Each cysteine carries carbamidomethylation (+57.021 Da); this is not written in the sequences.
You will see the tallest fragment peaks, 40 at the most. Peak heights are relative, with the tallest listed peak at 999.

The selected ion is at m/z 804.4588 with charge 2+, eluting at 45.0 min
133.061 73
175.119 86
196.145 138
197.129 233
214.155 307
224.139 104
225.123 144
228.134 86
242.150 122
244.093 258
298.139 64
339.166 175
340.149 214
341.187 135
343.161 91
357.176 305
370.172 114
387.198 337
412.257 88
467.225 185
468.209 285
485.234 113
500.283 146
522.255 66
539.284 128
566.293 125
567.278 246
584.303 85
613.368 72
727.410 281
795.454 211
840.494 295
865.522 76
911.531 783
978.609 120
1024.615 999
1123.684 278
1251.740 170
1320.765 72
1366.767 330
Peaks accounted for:
- 175.119: y1
- 387.198: y3
- 500.283: y4
- 613.368: y5
- 727.410: y6
- 840.494: y7
- 911.531: y8
- 1024.615: y9
- 1123.684: y10
- 1251.740: y11
- 1366.767: y12
- 242.150: b2
- 357.176: b3
- 485.234: b4
- 584.303: b5
- 370.172: y3-NH3
- 224.139: b2-H2O
- 225.123: b2-NH3
- 339.166: b3-H2O
- 340.149: b3-NH3
- 467.225: b4-H2O
- 468.209: b4-NH3
- 566.293: b5-H2O
- 567.278: b5-NH3
- 214.155: a2
- 795.454: prec-H2O²⁺
- 228.134: QV internal
- 244.093: DQ internal
- 343.161: DQV internal
- 412.257: QVIA internal
Sequence: QLDQVIAINLLPS(+27.99)R
Certainty: 90%
PTMs: formylation on S13 | Mass error: -0.8 ppm | Bond coverage: 11 of 13 | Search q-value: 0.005

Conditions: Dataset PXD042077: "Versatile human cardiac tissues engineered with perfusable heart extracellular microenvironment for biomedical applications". organism=Sus scrofa domesticus. Sample details: material: decellularized heart extracellular matrix hydrogel. Protein cleavage by trypsin. Mass spectrometer Q Exactive HF, fragmentation HCD.